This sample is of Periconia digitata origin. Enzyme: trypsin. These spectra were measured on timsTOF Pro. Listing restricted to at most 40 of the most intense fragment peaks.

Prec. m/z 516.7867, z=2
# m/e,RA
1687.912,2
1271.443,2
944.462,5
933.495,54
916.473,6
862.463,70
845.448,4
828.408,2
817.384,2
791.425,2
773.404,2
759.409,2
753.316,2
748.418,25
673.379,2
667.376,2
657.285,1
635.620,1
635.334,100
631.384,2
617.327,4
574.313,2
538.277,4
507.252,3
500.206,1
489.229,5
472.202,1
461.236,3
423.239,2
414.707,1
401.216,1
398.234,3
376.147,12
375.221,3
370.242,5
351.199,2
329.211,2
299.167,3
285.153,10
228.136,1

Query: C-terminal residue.
Lysine (K)

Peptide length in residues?
It has 9 residues.

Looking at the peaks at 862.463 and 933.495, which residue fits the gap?
Observed difference: 71.032. Matching residue: alanine (A). Residue mass: 71.037.

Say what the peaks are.
y3 +DLK = 375.221, y4 +Y = 538.277, y5 +P = 635.334, y6 +L = 748.418, y7 +N = 862.463, y8 +A = 933.495, b3 +VAN = 285.153, b4 +L = 398.234, y5-H2O = 617.327, y8-NH3 = 916.473, a4 = 370.242, int(ANL) = 299.167, int(PYD) = 376.147, int(LPYD) = 489.229

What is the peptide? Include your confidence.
{"VANLPYDLK": "99%"}

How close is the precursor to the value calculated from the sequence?
By calculation the m/z is 516.7898, which means an error of -6.1 ppm.